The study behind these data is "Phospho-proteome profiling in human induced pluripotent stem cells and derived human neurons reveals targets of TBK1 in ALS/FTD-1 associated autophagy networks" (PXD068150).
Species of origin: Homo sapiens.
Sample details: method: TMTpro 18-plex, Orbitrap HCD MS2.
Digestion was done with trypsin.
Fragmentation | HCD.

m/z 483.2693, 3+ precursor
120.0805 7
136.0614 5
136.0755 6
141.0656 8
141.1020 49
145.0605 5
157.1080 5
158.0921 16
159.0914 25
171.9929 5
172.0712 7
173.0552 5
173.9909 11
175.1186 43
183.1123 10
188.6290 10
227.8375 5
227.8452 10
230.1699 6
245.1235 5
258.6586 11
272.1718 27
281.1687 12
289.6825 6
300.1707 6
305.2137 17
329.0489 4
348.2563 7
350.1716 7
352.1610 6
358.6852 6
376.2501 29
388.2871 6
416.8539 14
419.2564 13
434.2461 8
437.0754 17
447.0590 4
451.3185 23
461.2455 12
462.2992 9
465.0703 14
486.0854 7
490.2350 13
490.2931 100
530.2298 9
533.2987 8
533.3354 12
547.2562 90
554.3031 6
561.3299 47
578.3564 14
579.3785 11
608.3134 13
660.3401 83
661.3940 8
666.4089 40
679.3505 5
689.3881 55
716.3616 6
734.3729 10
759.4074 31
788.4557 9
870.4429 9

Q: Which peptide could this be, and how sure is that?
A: [+304.2071]-ANAQVLGNNSR (0.99)

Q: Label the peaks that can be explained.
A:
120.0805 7 unassigned
136.0614 5 unassigned
136.0755 6 unassigned
141.0656 8 unassigned
141.1020 49 unassigned
145.0605 5 unassigned
157.1080 5 y1-H2O
158.0921 16 y1-NH3
159.0914 25 unassigned
171.9929 5 unassigned
172.0712 7 internal GN
173.0552 5 unassigned
173.9909 11 unassigned
175.1186 43 y1
183.1123 10 unassigned
188.6290 10 unassigned
227.8375 5 unassigned
227.8452 10 unassigned
230.1699 6 unassigned
245.1235 5 y2-NH3
258.6586 11 unassigned
272.1718 27 unassigned
281.1687 12 unassigned
289.6825 6 unassigned
300.1707 6 unassigned
305.2137 17 tag ion
329.0489 4 unassigned
348.2563 7 a1
350.1716 7 unassigned
352.1610 6 unassigned
358.6852 6 unassigned
376.2501 29 b1
388.2871 6 unassigned
416.8539 14 unassigned
419.2564 13 unassigned
434.2461 8 unassigned
437.0754 17 unassigned
447.0590 4 unassigned
451.3185 23 unassigned
461.2455 12 unassigned
462.2992 9 a2
465.0703 14 unassigned
486.0854 7 unassigned
490.2350 13 y4
490.2931 100 b2
530.2298 9 y5-NH3
533.2987 8 unassigned
533.3354 12 a3
547.2562 90 y5
554.3031 6 unassigned
561.3299 47 b3
578.3564 14 unassigned
579.3785 11 unassigned
608.3134 13 unassigned
660.3401 83 y6
661.3940 8 a4
666.4089 40 unassigned
679.3505 5 unassigned
689.3881 55 b4
716.3616 6 unassigned
734.3729 10 unassigned
759.4074 31 y7
788.4557 9 b5
870.4429 9 y8-NH3

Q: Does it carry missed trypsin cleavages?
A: Zero missed sites.

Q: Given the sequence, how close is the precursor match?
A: The theoretical value, m/z 483.2694, yields a relative error of -0.2 ppm.

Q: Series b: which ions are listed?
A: b1, b2, b3, b4 and b5.